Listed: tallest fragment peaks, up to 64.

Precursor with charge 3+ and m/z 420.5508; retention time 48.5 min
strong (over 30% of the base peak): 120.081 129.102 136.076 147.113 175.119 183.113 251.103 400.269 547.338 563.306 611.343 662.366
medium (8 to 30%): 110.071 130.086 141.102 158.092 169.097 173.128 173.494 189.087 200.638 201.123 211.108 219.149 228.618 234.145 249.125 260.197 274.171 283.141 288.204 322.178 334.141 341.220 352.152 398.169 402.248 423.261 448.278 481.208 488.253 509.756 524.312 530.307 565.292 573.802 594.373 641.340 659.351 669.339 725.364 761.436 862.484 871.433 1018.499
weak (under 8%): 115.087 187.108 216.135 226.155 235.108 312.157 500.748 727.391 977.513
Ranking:
1. PANDTVDFPKR	0.99
Calculated mass: 1258.6306 Da; Precursor error: -0.0 ppm; Explained intensity: 33%; From protein: Catenin delta-1 (CTNND1, O60716); Position in protein: 639-649; Neutral mass: 1258.631 Da; Residues the ladder does not order: P1-A2, P9-K10
Matched peaks:
175.119 → y1
400.269 → y3
200.638 → y3²⁺
547.338 → y4
274.171 → y4²⁺
662.366 → y5
761.436 → y6
862.484 → y7
977.513 → y8
169.097 → b2
283.141 → b3
398.169 → b4
158.092 → y1-NH3
530.307 → y4-NH3
481.208 → b5-H2O
141.102 → a2
488.253 → int DFPK
120.081 → Imm-F

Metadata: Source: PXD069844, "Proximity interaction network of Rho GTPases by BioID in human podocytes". Species of origin: Homo sapiens. Recorded for this sample: material: immortalized podocytes, streptavidin pulldown; treatment: BioID bait Rac1; genotype: nucleotide-free mutant. Enzymatic digestion was performed using trypsin. Spectrometer: Orbitrap Fusion.